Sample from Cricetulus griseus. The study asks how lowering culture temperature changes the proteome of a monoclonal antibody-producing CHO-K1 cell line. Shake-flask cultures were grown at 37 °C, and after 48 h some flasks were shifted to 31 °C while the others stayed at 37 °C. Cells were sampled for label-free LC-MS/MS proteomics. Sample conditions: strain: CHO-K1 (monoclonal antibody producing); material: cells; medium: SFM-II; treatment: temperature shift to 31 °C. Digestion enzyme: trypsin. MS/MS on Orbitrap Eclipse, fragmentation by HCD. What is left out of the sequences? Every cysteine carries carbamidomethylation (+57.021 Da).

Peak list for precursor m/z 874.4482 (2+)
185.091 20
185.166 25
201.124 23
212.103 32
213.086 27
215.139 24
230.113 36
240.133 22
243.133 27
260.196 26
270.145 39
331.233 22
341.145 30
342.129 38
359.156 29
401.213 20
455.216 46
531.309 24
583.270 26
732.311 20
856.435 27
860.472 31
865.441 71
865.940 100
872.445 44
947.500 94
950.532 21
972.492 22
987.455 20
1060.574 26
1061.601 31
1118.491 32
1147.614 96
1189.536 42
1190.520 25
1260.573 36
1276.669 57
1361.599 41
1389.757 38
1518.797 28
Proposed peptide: QTELESLSSELAEALK, 99%
Molecular formula: C74H126N18O30 | Calculated monoisotopic mass: 1746.8887 Da | Intensity explained: 66% | Cleavages seen: 10 of 15 | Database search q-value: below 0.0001 | Measured neutral mass: 1746.882 Da | Residues whose order the peaks leave open: Q1-T2, S9-L11, A12-E13, L15-K16
Explained peaks:
185.091 20 n/a
185.166 25 n/a
201.124 23 internal SL
212.103 32 b(2)-H2O
213.086 27 b(2)-NH3
215.139 24 internal EL-CO
230.113 36 b(2)
240.133 22 n/a
243.133 27 internal EL
260.196 26 y(2)
270.145 39 n/a
331.233 22 y(3)
341.145 30 b(3)-H2O
342.129 38 b(3)-NH3
359.156 29 b(3)
401.213 20 n/a
455.216 46 b(4)-NH3
531.309 24 y(5)
583.270 26 b(5)-H2O
732.311 20 n/a
856.435 27 n/a
860.472 31 y(8)
865.441 71 p-H2O++
865.940 100 p-NH3++
872.445 44 n/a
947.500 94 y(9)
950.532 21 n/a
972.492 22 n/a
987.455 20 n/a
1060.574 26 y(10)
1061.601 31 n/a
1118.491 32 n/a
1147.614 96 y(11)
1189.536 42 n/a
1190.520 25 n/a
1260.573 36 n/a
1276.669 57 y(12)
1361.599 41 n/a
1389.757 38 y(13)
1518.797 28 y(14)